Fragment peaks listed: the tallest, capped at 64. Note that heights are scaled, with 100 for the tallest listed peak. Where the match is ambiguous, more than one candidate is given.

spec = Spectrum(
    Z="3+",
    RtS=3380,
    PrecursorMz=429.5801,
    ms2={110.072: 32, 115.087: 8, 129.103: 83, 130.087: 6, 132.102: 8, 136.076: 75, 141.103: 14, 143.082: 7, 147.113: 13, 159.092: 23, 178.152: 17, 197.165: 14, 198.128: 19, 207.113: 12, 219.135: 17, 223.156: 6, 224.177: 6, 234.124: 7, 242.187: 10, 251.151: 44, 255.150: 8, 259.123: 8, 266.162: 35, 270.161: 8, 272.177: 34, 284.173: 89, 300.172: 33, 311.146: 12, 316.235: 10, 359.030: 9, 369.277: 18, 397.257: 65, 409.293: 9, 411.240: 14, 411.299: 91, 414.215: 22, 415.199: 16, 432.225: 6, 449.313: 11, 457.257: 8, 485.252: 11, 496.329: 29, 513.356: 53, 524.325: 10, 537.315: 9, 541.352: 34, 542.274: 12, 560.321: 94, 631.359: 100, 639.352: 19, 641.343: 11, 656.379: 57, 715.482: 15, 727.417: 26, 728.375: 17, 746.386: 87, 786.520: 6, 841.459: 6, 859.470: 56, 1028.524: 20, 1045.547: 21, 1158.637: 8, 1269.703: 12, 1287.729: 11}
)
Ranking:
#1 KLWLDAYLHK (confident, 99%)
Formula: C63H95N15O14
Calculated monoisotopic mass: 1285.7183 Da
Error: +0.1 ppm
Protein's organism: Homo sapiens
Neutral mass: 1285.718 Da
Stretches of unproven order: none
Marked peaks:
imm H 110.072
y1-H2O 129.103
y1-NH3 130.087
imm Y 136.076
y1 147.113
imm W 159.092
int. LH-CO 223.156
b2-H2O 224.177
b2 242.187
int. LH 251.151
y2-H2O 266.162
int. LW-CO 272.177
y2 284.173
int. LW 300.172
y3 397.257
b3-NH3 411.240
int. YLH 414.215
int. WLD 415.199
int. AYLH 485.252
a4 513.356
b4-NH3 524.325
b4 541.352
y4 560.321
y5 631.359
b5-NH3 639.352
b5 656.379
b6 727.417
y6-H2O 728.375
y6 746.386
y7-H2O 841.459
y7 859.470
y8-NH3 1028.524
y8 1045.547
y9 1158.637

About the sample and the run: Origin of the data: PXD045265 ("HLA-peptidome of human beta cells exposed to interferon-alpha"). The material is from Homo sapiens. Sample conditions: strain: ECN90 beta-cell line; material: pancreatic beta cells; treatment: interferon-alpha; fraction: even HPLC fractions pool. Note that the peptides were measured with no protease digestion. Instrument used: Q Exactive HF.